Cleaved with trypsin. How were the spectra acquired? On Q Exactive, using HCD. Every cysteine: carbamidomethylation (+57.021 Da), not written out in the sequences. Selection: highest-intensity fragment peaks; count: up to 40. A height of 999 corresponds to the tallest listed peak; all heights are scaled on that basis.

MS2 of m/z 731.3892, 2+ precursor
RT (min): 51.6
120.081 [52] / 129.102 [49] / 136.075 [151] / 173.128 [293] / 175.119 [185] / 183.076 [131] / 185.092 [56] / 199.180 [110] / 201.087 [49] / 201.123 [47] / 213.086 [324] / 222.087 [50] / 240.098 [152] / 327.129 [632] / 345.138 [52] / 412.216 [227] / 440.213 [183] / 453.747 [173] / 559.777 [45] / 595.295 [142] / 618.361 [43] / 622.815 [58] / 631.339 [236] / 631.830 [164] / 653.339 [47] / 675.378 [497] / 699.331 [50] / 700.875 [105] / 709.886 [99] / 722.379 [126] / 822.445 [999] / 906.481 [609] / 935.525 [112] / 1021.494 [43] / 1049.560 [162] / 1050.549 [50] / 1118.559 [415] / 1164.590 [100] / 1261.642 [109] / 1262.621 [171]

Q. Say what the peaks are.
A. 175.119 is y(1)+; 618.361 is y(6)+; 675.378 is y(7)+; 822.445 is y(8)+; 935.525 is y(9)+; 1049.560 is y(10)+; 1164.590 is y(11)+; 1261.642 is y(12)+; 631.339 is y(12)++; 201.123 is b(2)+; 622.815 is y(12)-NH3++; 173.128 is a(2)+; 722.379 is precursor-H2O++; 185.092 is internal-PD-CO; 213.086 is internal-PD; 327.129 is internal-PDN; 440.213 is internal-LPDN; 120.081 is F immonium

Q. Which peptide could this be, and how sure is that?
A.
  SLPDNIFGGTALTR, 0.99